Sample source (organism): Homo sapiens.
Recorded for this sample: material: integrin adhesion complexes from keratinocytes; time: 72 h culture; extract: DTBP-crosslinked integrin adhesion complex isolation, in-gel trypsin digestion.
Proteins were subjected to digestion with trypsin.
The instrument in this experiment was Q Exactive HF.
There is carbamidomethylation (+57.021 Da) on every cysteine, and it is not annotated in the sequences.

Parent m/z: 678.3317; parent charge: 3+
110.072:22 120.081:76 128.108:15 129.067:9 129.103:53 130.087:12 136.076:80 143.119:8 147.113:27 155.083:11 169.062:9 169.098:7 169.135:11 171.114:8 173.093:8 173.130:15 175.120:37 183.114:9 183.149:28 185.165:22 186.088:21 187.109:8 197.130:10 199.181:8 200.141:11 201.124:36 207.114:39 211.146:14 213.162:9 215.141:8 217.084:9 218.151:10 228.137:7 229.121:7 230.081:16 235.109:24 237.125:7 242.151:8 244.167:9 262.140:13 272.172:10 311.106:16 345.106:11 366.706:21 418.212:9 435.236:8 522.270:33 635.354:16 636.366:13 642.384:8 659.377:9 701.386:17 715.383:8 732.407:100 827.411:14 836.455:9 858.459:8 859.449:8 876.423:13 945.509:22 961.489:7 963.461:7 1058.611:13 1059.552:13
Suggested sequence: YM[+15.9949]IGVTYGGDDIPLSPYR
ID confidence: fairly confident, 90%
Elemental formula: C92H137N21O29S
Bonds covered: 6 of 17
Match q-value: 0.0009
Protein match: Filamin-B (FLNB, O75369)
Precursor neutral mass: 2031.973 Da
Order taken from the database: Y1-M2, I3-I12, P16-Y17
Ion assignments:
110.072 22 ?
120.081 76 ?
128.108 15 ?
129.067 9 ?
129.103 53 ?
130.087 12 ?
136.076 80 Imm-Y
143.119 8 ?
147.113 27 ?
155.083 11 ?
169.062 9 ?
169.098 7 ?
169.135 11 ?
171.114 8 ?
173.093 8 ?
173.130 15 ?
175.120 37 y1+
183.114 9 ?
183.149 28 ?
185.165 22 ?
186.088 21 ?
187.109 8 ?
197.130 10 ?
199.181 8 ?
200.141 11 ?
201.124 36 ?
207.114 39 ?
211.146 14 ?
213.162 9 ?
215.141 8 ?
217.084 9 ?
218.151 10 ?
228.137 7 ?
229.121 7 ?
230.081 16 ?
235.109 24 ?
237.125 7 ?
242.151 8 ?
244.167 9 ?
262.140 13 ?
272.172 10 ?
311.106 16 b2+
345.106 11 internal GGDD
366.706 21 y6++
418.212 9 y3-NH3+
435.236 8 y3+
522.270 33 y4+
635.354 16 y5+
636.366 13 ?
642.384 8 ?
659.377 9 ?
701.386 17 ?
715.383 8 y6-NH3+
732.407 100 y6+
827.411 14 ?
836.455 9 ?
858.459 8 ?
859.449 8 ?
876.423 13 ?
945.509 22 ?
961.489 7 ?
963.461 7 ?
1058.611 13 ?
1059.552 13 ?